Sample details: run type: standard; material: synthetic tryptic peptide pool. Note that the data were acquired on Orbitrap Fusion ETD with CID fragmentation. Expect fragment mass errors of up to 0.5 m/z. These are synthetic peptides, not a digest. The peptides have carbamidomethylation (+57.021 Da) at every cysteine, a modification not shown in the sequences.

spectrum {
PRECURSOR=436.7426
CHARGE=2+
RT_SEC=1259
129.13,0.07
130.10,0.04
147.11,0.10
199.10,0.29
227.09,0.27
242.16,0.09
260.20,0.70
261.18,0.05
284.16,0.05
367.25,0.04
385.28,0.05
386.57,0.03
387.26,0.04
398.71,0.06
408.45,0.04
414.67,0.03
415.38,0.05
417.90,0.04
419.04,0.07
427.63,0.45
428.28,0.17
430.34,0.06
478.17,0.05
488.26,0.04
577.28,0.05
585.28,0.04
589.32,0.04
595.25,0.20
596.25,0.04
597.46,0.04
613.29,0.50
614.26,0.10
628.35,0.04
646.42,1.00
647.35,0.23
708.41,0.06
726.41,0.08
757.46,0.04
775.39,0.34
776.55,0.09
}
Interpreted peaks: 147.11 [y1] | 260.20 [y2] | 488.26 [y4] | 589.32 [y5] | 646.42 [y6] | 775.39 [y7] | 227.09 [b2] | 284.16 [b3] | 385.28 [b4] | 613.29 [b6] | 726.41 [b7] | 129.13 [y1-18] | 242.16 [y2-18] | 628.35 [y6-18] | 757.46 [y7-18] | 367.25 [b4-18] | 595.25 [b6-18] | 708.41 [b7-18] | 199.10 [a2] | 585.28 [a6] | 427.63 [p-18(2+)] | 596.25 [b6-18 M+1] | 614.26 [b6 M+1] | 647.35 [y6 M+1] | 776.55 [y7 M+1]
Assignment: PEGTVEIK
Assignment confidence: confident, 99%
Also possible: none
Modifications: none | Theoretical neutral mass: 871.4651 Da | Mass error: +6.4 ppm | Observed mass: 871.471 Da | Specificity: one end was not made by the enzyme | Order not shown by the fragments: V5-E6